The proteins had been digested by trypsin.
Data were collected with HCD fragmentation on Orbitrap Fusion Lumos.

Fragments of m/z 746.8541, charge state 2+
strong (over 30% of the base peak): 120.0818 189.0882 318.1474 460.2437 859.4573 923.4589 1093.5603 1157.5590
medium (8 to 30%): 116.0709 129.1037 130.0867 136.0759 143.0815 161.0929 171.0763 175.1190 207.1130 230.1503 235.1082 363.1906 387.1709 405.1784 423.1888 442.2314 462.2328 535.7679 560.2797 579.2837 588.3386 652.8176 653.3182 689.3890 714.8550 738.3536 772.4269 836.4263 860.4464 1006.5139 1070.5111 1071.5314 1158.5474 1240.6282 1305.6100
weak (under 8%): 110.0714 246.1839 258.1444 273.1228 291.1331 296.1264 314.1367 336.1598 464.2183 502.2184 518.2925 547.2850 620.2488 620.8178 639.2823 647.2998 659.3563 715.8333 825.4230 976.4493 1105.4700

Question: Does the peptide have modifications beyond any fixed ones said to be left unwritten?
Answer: Reportable modification: yes; oxidation on M7.

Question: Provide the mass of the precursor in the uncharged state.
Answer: 1491.694 Da, found by subtracting 1.00728 from the m/z and multiplying the difference by 2.

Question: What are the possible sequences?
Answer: STFSFSM[Oxidation]TKPSEK, 99%

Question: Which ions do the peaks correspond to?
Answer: 120.0818: imm. F | 129.1037: y1-H2O | 130.0867: y1-NH3 | 161.0929: a2 | 171.0763: b2-H2O | 189.0882: b2 | 207.1130: int(FS-CO) | 230.1503: int(TK) | 235.1082: int(FS) | 258.1444: y2-H2O | 296.1264: int(PSE-H2O) | 314.1367: int(PSE) | 318.1474: b3-H2O | 336.1598: b3 | 363.1906: y3 | 405.1784: b4-H2O | 423.1888: b4 | 442.2314: y4-H2O | 460.2437: y4 | 462.2328: y8(2+) | 464.2183: int(SM[Oxidation]TK) | 535.7679: y9(2+) | 547.2850: y10-CH4SO(2+) | 579.2837: y10(2+) | 588.3386: y5 | 620.8178: y11-CH4SO(2+) | 639.2823: b6-H2O | 652.8176: y11(2+) | 689.3890: y6 | 714.8550: parent-CH4SO(2+) | 772.4269: y7-CH4SO | 836.4263: y7 | 859.4573: y8-CH4SO | 923.4589: y8 | 1093.5603: y10-CH4SO | 1157.5590: y10 | 1240.6282: y11-CH4SO

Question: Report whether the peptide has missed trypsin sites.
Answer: None present.

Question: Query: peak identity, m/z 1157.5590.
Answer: At m/z 1157.5590: y10, corresponding to the last 10 residues (SFSMTKPSEK), charge 1+.

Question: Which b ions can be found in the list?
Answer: b2, b3 and b4.